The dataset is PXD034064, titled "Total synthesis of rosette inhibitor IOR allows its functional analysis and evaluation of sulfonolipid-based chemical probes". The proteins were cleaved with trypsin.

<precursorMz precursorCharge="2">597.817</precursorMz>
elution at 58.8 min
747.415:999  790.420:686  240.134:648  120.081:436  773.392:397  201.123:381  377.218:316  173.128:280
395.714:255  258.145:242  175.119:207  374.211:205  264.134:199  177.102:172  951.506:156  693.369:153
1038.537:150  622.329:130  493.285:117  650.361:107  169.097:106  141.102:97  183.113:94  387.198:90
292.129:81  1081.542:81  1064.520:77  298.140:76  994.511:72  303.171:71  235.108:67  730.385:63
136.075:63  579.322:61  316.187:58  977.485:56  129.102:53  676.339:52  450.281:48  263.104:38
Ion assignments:
F immonium	120.08
internal PA-CO	141.10
internal PA	169.10
a2	173.13
y1	175.12
b2-H2O	183.11
b2	201.12
b3-H2O	240.13
b3	258.15
internal SGF	292.13
internal PAE	298.14
b4-H2O	387.20
y6++	395.71
y3	493.29
y4	622.33
y5-NH3	676.34
y5	693.37
y6-NH3	773.39
y6	790.42
y8-NH3	977.49
y8	994.51
y9-NH3	1064.52
y9	1081.54
First choice: ISGFPAEFK(carb)R
Confidence in the match: 0.90
Runners-up: none
Mods: carbamylation on K9; Formula: C55H83N15O15; Calculated monoisotopic mass: 1193.6193 Da; Explained intensity: 63%; Protein's organism: Salpingoeca rosetta; Order not fixed by the main ion series: F8-K9